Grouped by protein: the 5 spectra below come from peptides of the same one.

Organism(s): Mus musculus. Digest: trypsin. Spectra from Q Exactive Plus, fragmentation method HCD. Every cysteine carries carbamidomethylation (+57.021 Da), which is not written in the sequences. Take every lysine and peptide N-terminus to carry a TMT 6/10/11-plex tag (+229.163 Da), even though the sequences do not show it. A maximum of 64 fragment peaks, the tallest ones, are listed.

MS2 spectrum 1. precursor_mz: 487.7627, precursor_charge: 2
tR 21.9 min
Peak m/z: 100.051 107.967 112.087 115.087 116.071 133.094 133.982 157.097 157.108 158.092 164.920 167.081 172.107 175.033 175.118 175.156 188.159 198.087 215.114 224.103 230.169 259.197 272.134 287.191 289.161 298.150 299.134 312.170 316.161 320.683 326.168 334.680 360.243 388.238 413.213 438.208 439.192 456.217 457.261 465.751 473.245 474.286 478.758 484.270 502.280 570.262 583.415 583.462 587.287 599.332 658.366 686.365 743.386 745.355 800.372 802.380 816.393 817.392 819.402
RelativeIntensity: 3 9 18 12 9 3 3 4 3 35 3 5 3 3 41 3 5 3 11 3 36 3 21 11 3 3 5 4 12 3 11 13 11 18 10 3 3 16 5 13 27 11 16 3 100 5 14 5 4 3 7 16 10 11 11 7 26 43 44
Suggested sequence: GTNPSGGR
Estimated confidence: 99%
Explained peaks: 112.087 Imm-R-NH3 | 157.108 y1-H2O | 158.092 y1-NH3 | 175.118 y1 | 215.114 y2-NH3 | 230.169 cleaved tag | 259.197 a1 | 272.134 y3-NH3 | 287.191 b1 | 289.161 y3 | 299.134 int NPS | 360.243 a2 | 388.238 b2 | 456.217 y5-NH3 | 473.245 y5 | 474.286 a3 | 478.758 p-H2O^2 | 484.270 b3-H2O | 502.280 b3 | 570.262 y6-NH3 | 587.287 y6 | 599.332 b4 | 658.366 a5 | 686.365 b5 | 743.386 b6

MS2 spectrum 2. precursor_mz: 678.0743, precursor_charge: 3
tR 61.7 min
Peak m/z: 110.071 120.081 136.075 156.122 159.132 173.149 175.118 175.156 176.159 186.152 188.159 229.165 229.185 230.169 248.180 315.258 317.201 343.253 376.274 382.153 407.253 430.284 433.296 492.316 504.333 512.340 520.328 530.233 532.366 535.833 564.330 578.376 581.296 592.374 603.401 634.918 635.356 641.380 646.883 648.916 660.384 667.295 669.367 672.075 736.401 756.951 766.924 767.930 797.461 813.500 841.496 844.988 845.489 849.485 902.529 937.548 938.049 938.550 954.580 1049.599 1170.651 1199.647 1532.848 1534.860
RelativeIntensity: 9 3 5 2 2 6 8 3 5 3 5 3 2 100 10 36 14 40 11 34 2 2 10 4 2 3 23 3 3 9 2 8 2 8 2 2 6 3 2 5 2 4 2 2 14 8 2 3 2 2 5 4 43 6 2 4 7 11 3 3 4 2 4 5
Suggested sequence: IPGKESLITDSGK
Estimated confidence: 99%
Explained peaks: 230.169 cleaved tag | 315.258 a1 | 343.253 b1 | 376.274 y1 | 433.296 y2 | 492.316 b5^2 | 512.340 int PGK | 520.328 y3 | 535.833 b6^2 | 592.374 b7^2 | 635.356 y4 | 641.380 int PGKE | 648.916 b8^2 | 672.075 p-H2O^3 | 736.401 y5 | 756.951 b10^2 | 841.496 int PGKESL | 845.489 y12^2 | 849.485 y6 | 1049.599 y8

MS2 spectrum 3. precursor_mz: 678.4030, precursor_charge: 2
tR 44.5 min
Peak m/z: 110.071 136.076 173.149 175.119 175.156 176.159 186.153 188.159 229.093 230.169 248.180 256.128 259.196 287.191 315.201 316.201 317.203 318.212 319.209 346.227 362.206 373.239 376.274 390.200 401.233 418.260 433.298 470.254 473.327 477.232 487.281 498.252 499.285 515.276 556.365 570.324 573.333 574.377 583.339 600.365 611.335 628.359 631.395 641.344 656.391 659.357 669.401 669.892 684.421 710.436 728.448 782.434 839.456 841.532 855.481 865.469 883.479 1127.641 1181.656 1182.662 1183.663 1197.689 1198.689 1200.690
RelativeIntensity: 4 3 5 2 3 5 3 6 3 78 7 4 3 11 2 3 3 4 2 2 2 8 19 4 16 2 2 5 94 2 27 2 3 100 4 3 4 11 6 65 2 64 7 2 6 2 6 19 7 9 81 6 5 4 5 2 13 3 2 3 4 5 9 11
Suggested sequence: GNNIPGTPK
Estimated confidence: 99%
Explained peaks: 229.093 int NN | 230.169 cleaved tag | 256.128 int PGT | 259.196 a1 | 287.191 b1 | 316.201 y4^2 | 373.239 a2 | 376.274 y1 | 401.233 b2 | 473.327 y2 | 487.281 a3 | 498.252 b3-NH3 | 515.276 b3 | 556.365 y3-H2O | 574.377 y3 | 600.365 a4 | 611.335 b4-NH3 | 628.359 b4 | 631.395 y4 | 669.401 p-H2O^2 | 669.892 p-NH3^2 | 710.436 y5-H2O | 728.448 y5 | 782.434 b6 | 841.532 y6 | 855.481 a7 | 865.469 b7-H2O | 883.479 b7

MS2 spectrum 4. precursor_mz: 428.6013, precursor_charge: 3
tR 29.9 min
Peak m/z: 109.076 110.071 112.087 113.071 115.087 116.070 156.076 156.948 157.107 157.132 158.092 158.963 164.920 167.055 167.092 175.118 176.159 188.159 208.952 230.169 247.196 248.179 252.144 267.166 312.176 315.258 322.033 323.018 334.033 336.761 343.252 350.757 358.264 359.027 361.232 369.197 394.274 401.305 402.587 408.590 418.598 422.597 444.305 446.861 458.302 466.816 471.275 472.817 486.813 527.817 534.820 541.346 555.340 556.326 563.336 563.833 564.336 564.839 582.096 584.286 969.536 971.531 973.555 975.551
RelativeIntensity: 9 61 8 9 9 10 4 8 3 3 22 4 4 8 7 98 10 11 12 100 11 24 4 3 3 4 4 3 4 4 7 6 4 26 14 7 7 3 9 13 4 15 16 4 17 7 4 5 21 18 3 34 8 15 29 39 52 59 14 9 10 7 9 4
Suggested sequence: LKSQGHR
Estimated confidence: 99%
Explained peaks: 110.071 Imm-H | 112.087 Imm-R-NH3 | 157.107 y1-H2O | 158.092 y1-NH3 | 175.118 y1 | 230.169 cleaved tag | 312.176 y2 | 315.258 a1 | 343.252 b1 | 350.757 b2^2 | 369.197 y3 | 394.274 b3^2 | 422.597 p-H2O^3 | 458.302 b4^2 | 471.275 y6^2 | 486.813 b5^2 | 555.340 b6^2 | 584.286 y5

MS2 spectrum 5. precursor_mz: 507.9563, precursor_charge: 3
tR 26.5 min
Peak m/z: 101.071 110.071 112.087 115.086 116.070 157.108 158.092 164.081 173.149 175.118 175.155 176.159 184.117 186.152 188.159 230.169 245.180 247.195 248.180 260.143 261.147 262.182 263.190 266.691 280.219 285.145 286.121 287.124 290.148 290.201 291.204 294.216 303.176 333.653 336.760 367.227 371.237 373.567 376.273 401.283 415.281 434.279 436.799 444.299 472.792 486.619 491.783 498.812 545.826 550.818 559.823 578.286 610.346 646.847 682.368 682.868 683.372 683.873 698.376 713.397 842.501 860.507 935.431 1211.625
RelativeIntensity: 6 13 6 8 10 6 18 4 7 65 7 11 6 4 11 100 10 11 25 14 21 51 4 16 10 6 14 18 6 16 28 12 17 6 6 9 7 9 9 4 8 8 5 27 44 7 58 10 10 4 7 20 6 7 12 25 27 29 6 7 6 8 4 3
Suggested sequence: KLEDSSTQR
Estimated confidence: 99%
Explained peaks: 101.071 Imm-Q | 112.087 Imm-R-NH3 | 157.108 y1-H2O | 158.092 y1-NH3 | 175.118 y1 | 230.169 cleaved tag | 294.216 b1^2 | 303.176 y2 | 415.281 b3^2 | 472.792 b4^2 | 550.818 b6-H2O^2 | 559.823 b6^2 | 578.286 y5 | 610.346 b7^2 | 935.431 y8

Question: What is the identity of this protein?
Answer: Chromatin-remodeling ATPase INO80 (Ino80, Q6ZPV2).